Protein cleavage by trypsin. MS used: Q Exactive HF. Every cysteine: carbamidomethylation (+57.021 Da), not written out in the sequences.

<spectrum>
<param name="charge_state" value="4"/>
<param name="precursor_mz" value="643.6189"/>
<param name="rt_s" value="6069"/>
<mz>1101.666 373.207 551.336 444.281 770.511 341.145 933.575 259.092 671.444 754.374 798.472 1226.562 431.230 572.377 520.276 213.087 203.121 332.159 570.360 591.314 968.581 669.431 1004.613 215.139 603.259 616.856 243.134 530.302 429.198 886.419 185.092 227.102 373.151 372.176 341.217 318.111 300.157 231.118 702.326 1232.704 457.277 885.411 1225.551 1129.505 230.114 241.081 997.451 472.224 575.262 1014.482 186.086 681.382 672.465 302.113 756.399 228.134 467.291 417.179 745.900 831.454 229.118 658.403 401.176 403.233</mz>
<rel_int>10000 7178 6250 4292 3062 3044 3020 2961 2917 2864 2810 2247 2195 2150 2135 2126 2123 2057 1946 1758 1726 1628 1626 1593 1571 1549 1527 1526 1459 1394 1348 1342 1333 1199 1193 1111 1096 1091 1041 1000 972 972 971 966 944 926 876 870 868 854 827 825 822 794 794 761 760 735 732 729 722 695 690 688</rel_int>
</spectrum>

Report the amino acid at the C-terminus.
K = lysine.

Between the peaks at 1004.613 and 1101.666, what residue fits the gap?
They sit 97.053 apart, and that matches proline (P) (residue mass 97.053).

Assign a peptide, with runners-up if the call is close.
TKNLLVELGLEEMPAYVVKPSIK (99%)

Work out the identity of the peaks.
185.092	int PS
215.139	int EL-CO
228.134	int NL
229.118	int VE
241.081	int EE-H2O
243.134	int EL
259.092	int EE
300.157	int ELG
332.159	int PAY
341.217	int NLL
372.176	int LEE
429.198	int GLEE
431.230	int PAYV
444.281	y_4
457.277	b_4
467.291	y_8^2
551.336	y_10^2
570.360	b_5
572.377	y_5
616.856	y_11^2
669.431	b_6
671.444	y_6
681.382	y_12^2
745.900	y_13^2
770.511	y_7
798.472	b_7
933.575	y_8
968.581	b_9
1004.613	y_9
1101.666	y_10
1232.704	y_11
Looks chimeric with: VMADWVPDQMYAFPEK (3+, m/z 642.96): b_2 231.118, y_3 373.207, b_4 417.179, y_4 520.276, y_5 591.314, b_5 603.259, b_6 702.326, y_6 754.374, y_7 885.411, y_10 1225.551